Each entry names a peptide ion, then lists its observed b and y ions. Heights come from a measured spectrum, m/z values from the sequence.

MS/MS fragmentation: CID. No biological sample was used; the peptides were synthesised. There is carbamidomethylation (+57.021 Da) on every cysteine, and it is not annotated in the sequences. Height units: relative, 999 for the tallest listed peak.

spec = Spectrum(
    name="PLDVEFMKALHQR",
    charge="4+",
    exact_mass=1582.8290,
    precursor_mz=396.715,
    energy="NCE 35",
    peakList=[(147.417, 9, "y3+++"), (175.119, 42, "y1"), (185.112, 25, "y4+++"), (208.791, 4, "y5+++"), (211.144, 153, "b2"), (220.622, 69, "y3++"), (251.489, 56, "y6+++"), (277.164, 45, "y4++"), (295.169, 57, "y7+++"), (303.178, 281, "y2"), (312.682, 72, "y5++"), (326.171, 311, "b3"), (344.192, 882, "y8+++"), (376.730, 581, "y6++"), (387.206, 146, "y9+++"), (420.229, 205, "y10+++"), (425.239, 296, "b4"), (427.894, 156, "b11+++"), (440.236, 145, "y3"), (442.250, 504, "y7++"), (458.571, 550, "y11+++"), (470.580, 10, "b12+++"), (480.747, 14, "b8++"), (496.266, 463, "y12+++"), (515.784, 999, "y8++"), (516.265, 999, "b9++"), (553.320, 62, "y4"), (554.282, 304, "b5"), (580.306, 679, "y9++"), (624.358, 124, "y5"), (629.840, 281, "y10++"), (641.337, 11, "b11++"), (687.353, 187, "y11++"), (701.350, 68, "b6"), (705.366, 1, "b12++"), (752.453, 33, "y6"), (832.391, 9, "b7"), (1030.562, 1, "y8"), (1031.523, 11, "b9")]
)

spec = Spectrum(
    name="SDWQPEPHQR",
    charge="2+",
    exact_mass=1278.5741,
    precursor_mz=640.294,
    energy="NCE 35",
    peakList=[(203.066, 3, "b2"), (303.178, 25, "y2"), (382.196, 12, "y6++"), (389.146, 107, "b3"), (440.236, 12, "y3"), (446.225, 13, "y7++"), (489.209, 9, "b8++"), (517.204, 101, "b4"), (537.289, 212, "y4"), (539.265, 227, "y8++"), (553.239, 3, "b9++"), (596.778, 10, "y9++"), (614.257, 14, "b5"), (666.332, 21, "y5"), (743.299, 55, "b6"), (763.385, 999, "y6"), (840.352, 3, "b7"), (891.443, 51, "y7"), (977.411, 39, "b8"), (1077.522, 4, "y8"), (1105.470, 27, "b9"), (1192.549, 1, "y9")]
)

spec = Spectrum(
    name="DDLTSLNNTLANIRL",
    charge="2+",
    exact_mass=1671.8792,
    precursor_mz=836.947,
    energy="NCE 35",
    peakList=[(288.203, 154, "y2"), (344.145, 46, "b3"), (401.287, 149, "y3"), (445.193, 75, "b4"), (515.330, 282, "y4"), (532.225, 35, "b5"), (571.338, 43, "y10++"), (586.367, 348, "y5"), (645.309, 173, "b6"), (665.378, 185, "y12++"), (699.451, 267, "y6"), (721.920, 260, "y13++"), (759.352, 143, "b7"), (771.400, 999, "b14++"), (779.433, 516, "y14++"), (800.499, 387, "y7"), (873.395, 93, "b8"), (914.542, 210, "y8"), (974.443, 106, "b9"), (1028.585, 351, "y9"), (1087.527, 142, "b10"), (1141.669, 216, "y10"), (1158.564, 124, "b11"), (1228.701, 205, "y11"), (1272.607, 77, "b12"), (1329.749, 45, "y12"), (1385.691, 173, "b13"), (1442.833, 9, "y13"), (1541.792, 7, "b14")]
)

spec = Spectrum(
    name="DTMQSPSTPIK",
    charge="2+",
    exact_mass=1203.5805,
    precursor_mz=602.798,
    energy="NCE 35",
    peakList=[(217.082, 57, "b2"), (260.197, 120, "y2"), (273.168, 7, "y5++"), (321.695, 4, "y6++"), (348.122, 79, "b3"), (357.250, 372, "y3"), (365.211, 41, "y7++"), (429.240, 52, "y8++"), (458.297, 130, "y4"), (476.181, 262, "b4"), (494.760, 547, "y9++"), (545.284, 499, "y10++"), (545.329, 499, "y5"), (563.213, 376, "b5"), (642.382, 686, "y6"), (660.266, 85, "b6"), (729.414, 999, "y7"), (747.298, 72, "b7"), (848.345, 245, "b8"), (857.473, 459, "y8"), (945.398, 20, "b9"), (988.513, 98, "y9"), (1058.482, 146, "b10"), (1089.561, 1, "y10")]
)

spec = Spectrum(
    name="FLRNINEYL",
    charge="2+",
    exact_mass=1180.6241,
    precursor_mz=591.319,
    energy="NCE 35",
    peakList=[(261.160, 16, "b2"), (266.156, 1, "b4++"), (295.165, 285, "y2"), (322.698, 1, "b5++"), (379.719, 12, "b6++"), (417.261, 71, "b3"), (424.208, 29, "y3"), (444.240, 118, "b7++"), (461.243, 13, "y7++"), (517.785, 560, "y8++"), (525.772, 999, "b8++"), (531.304, 17, "b4"), (538.251, 59, "y4"), (644.388, 156, "b5"), (651.335, 7, "y5"), (758.431, 136, "b6"), (765.378, 37, "y6"), (887.473, 573, "b7"), (921.479, 78, "y7"), (1034.563, 12, "y8"), (1050.537, 107, "b8")]
)

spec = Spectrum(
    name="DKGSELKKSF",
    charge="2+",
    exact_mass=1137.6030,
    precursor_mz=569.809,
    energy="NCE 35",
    peakList=[(166.086, 11, "y1"), (244.129, 45, "b2"), (253.118, 97, "y2"), (259.116, 1, "b5++"), (301.151, 17, "b3"), (376.221, 2, "y6++"), (379.706, 1, "b7++"), (381.213, 115, "y3"), (388.183, 18, "b4"), (419.737, 4, "y7++"), (443.753, 205, "b8++"), (448.248, 68, "y8++"), (487.269, 193, "b9++"), (509.308, 84, "y4"), (512.295, 999, "y9++"), (517.225, 85, "b5"), (622.392, 89, "y5"), (630.309, 75, "b6"), (751.435, 43, "y6"), (758.404, 187, "b7"), (838.467, 62, "y7"), (886.499, 163, "b8"), (895.488, 369, "y8"), (973.531, 7, "b9"), (1023.583, 1, "y9")]
)

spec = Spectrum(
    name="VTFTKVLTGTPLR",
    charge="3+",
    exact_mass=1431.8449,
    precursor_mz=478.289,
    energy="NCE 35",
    peakList=[(175.119, 4, "y1"), (193.132, 13, "y3++"), (201.123, 182, "b2"), (243.655, 7, "y4++"), (272.166, 6, "y5++"), (288.203, 2, "y2"), (289.171, 3, "b5++"), (322.690, 17, "y6++"), (338.705, 5, "b6++"), (348.192, 2, "b3"), (379.232, 10, "y7++"), (385.256, 88, "y3"), (395.247, 43, "b7++"), (428.766, 3, "y8++"), (445.771, 48, "b8++"), (449.239, 9, "b4"), (486.303, 19, "y4"), (492.814, 9, "y9++"), (524.805, 44, "b10++"), (543.325, 132, "y5"), (543.338, 132, "y10++"), (573.332, 1, "b11++"), (577.334, 7, "b5"), (616.872, 999, "y11++"), (629.874, 2, "b12++"), (644.373, 40, "y6"), (667.396, 122, "y12++"), (676.403, 15, "b6"), (757.457, 6, "y7"), (789.487, 29, "b7"), (856.525, 1, "y8"), (890.535, 9, "b8"), (947.556, 3, "b9"), (1048.604, 3, "b10"), (1085.668, 1, "y10")]
)

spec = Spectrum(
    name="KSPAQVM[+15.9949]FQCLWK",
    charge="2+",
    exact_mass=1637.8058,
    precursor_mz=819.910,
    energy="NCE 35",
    peakList=[(306.179, 2, "b6++"), (313.187, 3, "b3"), (333.192, 109, "y2"), (384.224, 35, "b4"), (441.221, 1, "y6++"), (446.276, 51, "y3"), (453.231, 5, "b8++"), (512.283, 22, "b5"), (517.260, 5, "b9++"), (564.272, 13, "y8++"), (597.276, 14, "b10++"), (606.307, 104, "y4"), (611.351, 58, "b6"), (628.302, 44, "y9++"), (653.818, 16, "b11++"), (663.820, 32, "y10++"), (712.347, 999, "y11++"), (734.365, 62, "y5"), (746.857, 73, "b12++"), (755.863, 609, "y12++"), (758.387, 66, "b7"), (881.434, 111, "y6"), (905.455, 37, "b8"), (1028.469, 212, "y7"), (1033.514, 36, "b9"), (1127.538, 154, "y8"), (1193.544, 27, "b10"), (1255.596, 77, "y9"), (1306.628, 116, "b11"), (1326.633, 38, "y10"), (1423.686, 99, "y11"), (1492.708, 54, "b12"), (1510.718, 40, "y12")]
)

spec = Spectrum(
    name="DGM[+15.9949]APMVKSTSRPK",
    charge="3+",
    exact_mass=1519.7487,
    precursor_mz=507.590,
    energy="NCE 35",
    peakList=[(147.113, 2, "y1"), (173.056, 24, "b2"), (244.153, 27, "y4++"), (244.166, 27, "y2"), (294.677, 11, "y5++"), (320.091, 249, "b3"), (338.193, 47, "y6++"), (391.128, 100, "b4"), (400.267, 26, "y3"), (402.240, 101, "y7++"), (423.696, 5, "b8++"), (451.775, 60, "y8++"), (467.212, 29, "b9++"), (487.299, 220, "y4"), (488.181, 77, "b5"), (517.295, 33, "y9++"), (517.736, 33, "b10++"), (561.252, 6, "b11++"), (565.821, 884, "y10++"), (588.346, 72, "y5"), (601.340, 999, "y11++"), (619.221, 18, "b6"), (639.302, 36, "b12++"), (674.857, 178, "y12++"), (675.378, 259, "y6"), (703.368, 27, "y13++"), (718.290, 54, "b7"), (803.473, 11, "y7"), (846.385, 6, "b8"), (902.542, 2, "y8"), (933.417, 3, "b9"), (1033.582, 1, "y9"), (1034.464, 1, "b10")]
)

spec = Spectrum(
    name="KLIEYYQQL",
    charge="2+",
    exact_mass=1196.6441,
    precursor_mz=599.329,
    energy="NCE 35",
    peakList=[(242.186, 158, "b2"), (260.160, 175, "y2"), (355.270, 262, "b3"), (388.219, 109, "y3"), (405.723, 21, "b6++"), (469.753, 218, "b7++"), (484.313, 286, "b4"), (533.782, 999, "b8++"), (551.282, 395, "y4"), (647.376, 624, "b5"), (714.346, 210, "y5"), (810.440, 340, "b6"), (843.388, 197, "y6"), (938.498, 565, "b7"), (956.472, 35, "y7"), (1066.557, 166, "b8"), (1069.556, 5, "y8")]
)